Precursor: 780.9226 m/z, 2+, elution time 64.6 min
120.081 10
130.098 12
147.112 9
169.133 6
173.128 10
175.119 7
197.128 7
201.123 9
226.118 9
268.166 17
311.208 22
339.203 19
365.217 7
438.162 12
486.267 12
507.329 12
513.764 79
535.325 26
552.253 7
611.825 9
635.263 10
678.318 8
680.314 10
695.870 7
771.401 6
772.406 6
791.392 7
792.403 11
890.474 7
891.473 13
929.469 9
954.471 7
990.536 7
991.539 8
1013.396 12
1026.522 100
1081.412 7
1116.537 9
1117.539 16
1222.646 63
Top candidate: LGPAPVPPGSLSPESR 90%
PTMs: none
Elemental formula: C69H113N19O22
Calculated mass: 1559.8308 Da
Precursor error: -0.1 ppm
Explained intensity: 68%
Cleavages seen: 6 of 15
Observed mass: 1559.831 Da
Order taken from the database: L1-G2, P5-V6, P8-S15
Fragment matches:
1026.522 → y(10)+
513.764 → y(10)++
1222.646 → y(12)+
535.325 → b(6)+
311.208 → a(4)+
339.203 → b(4)+
268.166 → b(3)+
507.329 → a(6)+
173.128 → internal SL-CO
611.825 → y(12)++
226.118 → internal GPA
929.469 → y(9)+
201.123 → internal SL
365.217 → internal PAPV
695.870 → y(14)++
175.119 → y(1)+
197.128 → internal PV
772.406 → prec-NH3++
169.133 → internal PV-CO

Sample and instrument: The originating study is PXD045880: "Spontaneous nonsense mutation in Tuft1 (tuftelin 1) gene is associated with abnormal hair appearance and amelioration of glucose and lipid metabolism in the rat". The sample is from Rattus norvegicus. Sample conditions: strain: BXH6 recombinant inbred; material: liver; genotype: wild type. The peptides result from digestion with trypsin. Instrument and fragmentation method: Orbitrap Exploris 480, HCD.